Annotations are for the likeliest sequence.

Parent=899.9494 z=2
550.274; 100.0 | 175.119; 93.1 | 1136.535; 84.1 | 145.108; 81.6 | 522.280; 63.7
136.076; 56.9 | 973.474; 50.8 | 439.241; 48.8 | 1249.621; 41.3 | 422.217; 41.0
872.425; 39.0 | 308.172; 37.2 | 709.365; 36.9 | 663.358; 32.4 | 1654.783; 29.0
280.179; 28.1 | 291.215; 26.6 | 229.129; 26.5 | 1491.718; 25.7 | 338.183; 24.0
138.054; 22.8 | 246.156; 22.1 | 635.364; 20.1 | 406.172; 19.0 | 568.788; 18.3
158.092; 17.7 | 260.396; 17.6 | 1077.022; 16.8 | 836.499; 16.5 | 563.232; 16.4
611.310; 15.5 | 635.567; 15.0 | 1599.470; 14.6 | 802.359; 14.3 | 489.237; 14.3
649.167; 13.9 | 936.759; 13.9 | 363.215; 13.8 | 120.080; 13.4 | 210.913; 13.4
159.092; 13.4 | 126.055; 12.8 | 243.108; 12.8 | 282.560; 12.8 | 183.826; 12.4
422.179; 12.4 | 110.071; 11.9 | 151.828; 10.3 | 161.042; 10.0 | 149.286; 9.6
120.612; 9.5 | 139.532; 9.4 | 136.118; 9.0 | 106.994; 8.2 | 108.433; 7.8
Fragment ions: 136.076 immonium Y; 145.108 cleaved tag; 158.092 y1-NH3; 175.119 y1; 229.129 y2-NH3; 243.108 internal NQ; 246.156 y2; 280.179 a1; 308.172 b1; 422.217 b2; 522.280 a3; 550.274 b3; 635.364 a4; 663.358 b4; 709.365 y7; 872.425 y8; 973.474 y9; 1136.535 y10; 1249.621 y11; 1491.718 y13
ID: (itraq4)-YNQLYTYGYGSVAR
Certainty: 99%
Modified residues: an iTRAQ 4-plex tag on the N-terminus
Mass error: +1.9 ppm
Matched intensity: 62%
From protein: Galectin-3-binding protein (Lgals3bp, Q07797)
Residues: 433-446
Taxon: Mus musculus
Stretches of unproven order: G8-V12

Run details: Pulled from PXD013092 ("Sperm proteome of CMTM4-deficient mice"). Species sampled: Mus musculus. The peptides come from proteins digested with trypsin. The instrument used was Q Exactive.